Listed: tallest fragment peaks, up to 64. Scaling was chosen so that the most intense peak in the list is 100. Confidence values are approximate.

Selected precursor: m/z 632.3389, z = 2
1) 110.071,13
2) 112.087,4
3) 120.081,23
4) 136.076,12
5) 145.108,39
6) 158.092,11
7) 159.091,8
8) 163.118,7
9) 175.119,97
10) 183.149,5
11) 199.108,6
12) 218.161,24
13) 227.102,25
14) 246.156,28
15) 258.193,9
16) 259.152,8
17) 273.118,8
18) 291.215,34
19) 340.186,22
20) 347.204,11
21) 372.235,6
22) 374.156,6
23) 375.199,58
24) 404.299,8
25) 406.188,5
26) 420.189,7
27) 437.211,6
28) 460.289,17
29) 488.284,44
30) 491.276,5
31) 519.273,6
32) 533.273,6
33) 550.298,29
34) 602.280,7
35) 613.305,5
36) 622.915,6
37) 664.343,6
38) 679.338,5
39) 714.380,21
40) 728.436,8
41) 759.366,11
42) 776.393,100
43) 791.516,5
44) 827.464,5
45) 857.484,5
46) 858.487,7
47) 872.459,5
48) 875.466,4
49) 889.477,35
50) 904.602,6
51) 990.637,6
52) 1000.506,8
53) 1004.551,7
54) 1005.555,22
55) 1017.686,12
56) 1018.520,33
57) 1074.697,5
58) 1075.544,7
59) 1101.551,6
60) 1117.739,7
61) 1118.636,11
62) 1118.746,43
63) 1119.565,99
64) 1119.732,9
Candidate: [iTRAQ4plex]-TELPELFDR
Est. probability: 99%
Molecular formula: C54[13C]3H90N13[15N]O18
Precursor mass error: +0.3 ppm
Protein match: Tyrosine--tRNA ligase, mitochondrial (Yars2, Q8BYL4)
Position in protein: 53-61
Taxon: Mus musculus
Order not shown by the fragments: F7-D8
Ion assignments:
1) 110.071,13 (none)
2) 112.087,4 (imm(R-NH3))
3) 120.081,23 (imm(F))
4) 136.076,12 (none)
5) 145.108,39 (intact tag)
6) 158.092,11 (y1-NH3)
7) 159.091,8 (none)
8) 163.118,7 (none)
9) 175.119,97 (y1)
10) 183.149,5 (none)
11) 199.108,6 (internal PE-CO)
12) 218.161,24 (a1)
13) 227.102,25 (internal PE)
14) 246.156,28 (b1)
15) 258.193,9 (none)
16) 259.152,8 (none)
17) 273.118,8 (y2-NH3)
18) 291.215,34 (none)
19) 340.186,22 (internal ELP)
20) 347.204,11 (a2)
21) 372.235,6 (none)
22) 374.156,6 (none)
23) 375.199,58 (b2)
24) 404.299,8 (none)
25) 406.188,5 (none)
26) 420.189,7 (y3-NH3)
27) 437.211,6 (y3)
28) 460.289,17 (a3)
29) 488.284,44 (b3)
30) 491.276,5 (none)
31) 519.273,6 (none)
32) 533.273,6 (y4-NH3)
33) 550.298,29 (y4)
34) 602.280,7 (internal PELFD)
35) 613.305,5 (none)
36) 622.915,6 (none)
37) 664.343,6 (none)
38) 679.338,5 (y5)
39) 714.380,21 (b5)
40) 728.436,8 (none)
41) 759.366,11 (y6-NH3)
42) 776.393,100 (y6)
43) 791.516,5 (none)
44) 827.464,5 (b6)
45) 857.484,5 (none)
46) 858.487,7 (none)
47) 872.459,5 (y7-NH3)
48) 875.466,4 (none)
49) 889.477,35 (y7)
50) 904.602,6 (none)
51) 990.637,6 (none)
52) 1000.506,8 (y8-H2O)
53) 1004.551,7 (none)
54) 1005.555,22 (none)
55) 1017.686,12 (none)
56) 1018.520,33 (y8)
57) 1074.697,5 (none)
58) 1075.544,7 (none)
59) 1101.551,6 (none)
60) 1117.739,7 (none)
61) 1118.636,11 (none)
62) 1118.746,43 (none)
63) 1119.565,99 (none)
64) 1119.732,9 (none)

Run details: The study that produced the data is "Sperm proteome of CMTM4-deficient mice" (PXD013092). The specimen is from Mus musculus. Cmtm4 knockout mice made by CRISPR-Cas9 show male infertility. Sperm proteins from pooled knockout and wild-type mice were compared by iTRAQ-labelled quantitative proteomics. The sample: material: sperm; itraq mix: Cmtm4 knockout and wild type. The protein sample was treated with trypsin for digestion. MS instrument: Q Exactive.